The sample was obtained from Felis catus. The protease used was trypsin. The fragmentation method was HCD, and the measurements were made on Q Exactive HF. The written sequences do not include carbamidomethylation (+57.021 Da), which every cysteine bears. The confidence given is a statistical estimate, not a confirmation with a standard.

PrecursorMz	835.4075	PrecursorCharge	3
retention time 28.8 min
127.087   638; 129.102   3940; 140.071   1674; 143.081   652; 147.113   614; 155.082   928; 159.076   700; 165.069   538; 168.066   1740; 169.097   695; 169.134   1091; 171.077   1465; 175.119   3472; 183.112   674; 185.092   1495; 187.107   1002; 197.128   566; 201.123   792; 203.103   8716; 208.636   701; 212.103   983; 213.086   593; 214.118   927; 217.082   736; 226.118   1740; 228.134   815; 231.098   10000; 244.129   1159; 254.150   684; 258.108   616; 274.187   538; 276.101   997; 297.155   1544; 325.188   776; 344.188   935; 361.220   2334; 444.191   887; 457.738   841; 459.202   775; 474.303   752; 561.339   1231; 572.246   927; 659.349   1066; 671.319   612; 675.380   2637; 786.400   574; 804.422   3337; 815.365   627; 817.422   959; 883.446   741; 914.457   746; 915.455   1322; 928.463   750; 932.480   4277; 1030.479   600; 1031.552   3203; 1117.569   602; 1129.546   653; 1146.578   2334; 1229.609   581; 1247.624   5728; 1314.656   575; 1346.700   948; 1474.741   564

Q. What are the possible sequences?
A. TEIDKPAQM[Oxidation]QVTDVQENSISVR (confidence 99%)

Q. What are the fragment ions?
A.
int PA	169.097
y1	175.119
int VT-H2O	183.112
int SV	187.107
int VT	201.123
a2	203.103
b2-H2O	213.086
int TD	217.082
int QV	228.134
b2	231.098
int DK	244.129
int QE	258.108
y2	274.187
int QM[Oxidation]	276.101
int PAQ	297.155
y3	361.220
int PAQM[Oxidation]	444.191
y8-H2O++	457.738
y4	474.303
y5	561.339
int PAQM[Oxidation]Q	572.246
b12-NH3++	671.319
y6	675.380
y7	804.422
b8	883.446
y8-NH3	915.455
y8	932.480
b9	1030.479
y9	1031.552
y10-NH3	1129.546
y10	1146.578
y11-H2O	1229.609
y11	1247.624
y12	1346.700
y13	1474.741

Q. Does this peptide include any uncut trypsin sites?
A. No.

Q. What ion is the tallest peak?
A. Peak at m/z 231.098, assigned b2: the first 2 residues (TE), charge 1+.